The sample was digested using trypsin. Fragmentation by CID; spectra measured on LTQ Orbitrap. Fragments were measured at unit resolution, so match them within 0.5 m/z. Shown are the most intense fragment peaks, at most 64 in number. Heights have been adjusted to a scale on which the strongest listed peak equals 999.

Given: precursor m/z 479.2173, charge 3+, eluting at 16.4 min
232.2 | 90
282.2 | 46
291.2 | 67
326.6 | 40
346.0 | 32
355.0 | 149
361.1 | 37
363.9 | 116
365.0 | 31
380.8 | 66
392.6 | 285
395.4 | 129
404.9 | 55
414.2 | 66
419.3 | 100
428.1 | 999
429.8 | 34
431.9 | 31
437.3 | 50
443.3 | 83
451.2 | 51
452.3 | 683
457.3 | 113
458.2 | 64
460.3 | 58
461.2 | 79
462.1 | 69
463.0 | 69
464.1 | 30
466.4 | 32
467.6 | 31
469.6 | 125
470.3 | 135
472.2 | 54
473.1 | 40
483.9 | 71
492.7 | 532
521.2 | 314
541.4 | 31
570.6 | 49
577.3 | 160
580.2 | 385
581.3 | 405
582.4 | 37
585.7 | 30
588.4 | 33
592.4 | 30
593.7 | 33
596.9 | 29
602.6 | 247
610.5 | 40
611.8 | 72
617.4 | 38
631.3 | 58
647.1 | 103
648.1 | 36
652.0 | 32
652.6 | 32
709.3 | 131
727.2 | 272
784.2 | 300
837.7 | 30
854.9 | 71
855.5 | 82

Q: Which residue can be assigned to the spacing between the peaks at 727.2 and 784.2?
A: The gap is 57.0, which matches glycine (G), residue mass 57.0.

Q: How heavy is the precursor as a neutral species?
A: Computed: 1434.630 Da. Method: (m/z − 1.00728) × 3.

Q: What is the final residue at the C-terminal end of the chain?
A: Arginine [R].

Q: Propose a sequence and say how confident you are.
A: HEQGGAFGAEGYGR
Conf.: 99%

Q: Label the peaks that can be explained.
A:
  232.2 y2
  392.6 b8^2
  395.4 y3 or b3
  419.3 b9-H2O^2
  428.1 b9^2
  452.3 y4
  492.7 y10^2 or b10^2
  521.2 y11^2 or b11^2
  580.2 b6
  581.3 y5
  582.4 y5 13C
  709.3 y7
  727.2 b7
  784.2 b8
  855.5 b9

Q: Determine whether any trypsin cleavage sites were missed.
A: It has none.

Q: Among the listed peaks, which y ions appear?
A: y2, y4, y5 and y7.